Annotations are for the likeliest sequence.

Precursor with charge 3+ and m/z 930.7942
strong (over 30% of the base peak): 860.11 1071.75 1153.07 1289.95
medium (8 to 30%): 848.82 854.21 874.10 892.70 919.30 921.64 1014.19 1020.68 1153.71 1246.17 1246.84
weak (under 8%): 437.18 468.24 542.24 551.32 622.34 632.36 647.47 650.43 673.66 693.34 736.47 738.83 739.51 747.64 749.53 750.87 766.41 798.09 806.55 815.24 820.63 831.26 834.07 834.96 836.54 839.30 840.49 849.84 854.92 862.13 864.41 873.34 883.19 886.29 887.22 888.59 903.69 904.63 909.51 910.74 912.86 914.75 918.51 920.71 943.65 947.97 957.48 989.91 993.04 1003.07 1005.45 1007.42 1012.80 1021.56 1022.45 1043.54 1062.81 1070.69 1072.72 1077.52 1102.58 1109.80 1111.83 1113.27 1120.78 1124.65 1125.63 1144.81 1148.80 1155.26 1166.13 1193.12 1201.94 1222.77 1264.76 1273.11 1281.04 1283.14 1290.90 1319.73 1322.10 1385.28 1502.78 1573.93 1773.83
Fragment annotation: no ion series assigned
Assignment: unknown

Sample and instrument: Species of origin: Bacillus subtilis subsp. subtilis str. 168. Experimental condition: strain: 168 trp+; material: cells (intracellular proteins); extract: Lys-C digest; method: LTQ Orbitrap Elite, CID. The peptide ions were fragmented by CID. MS2 resolution: low (0.5 m/z tolerance).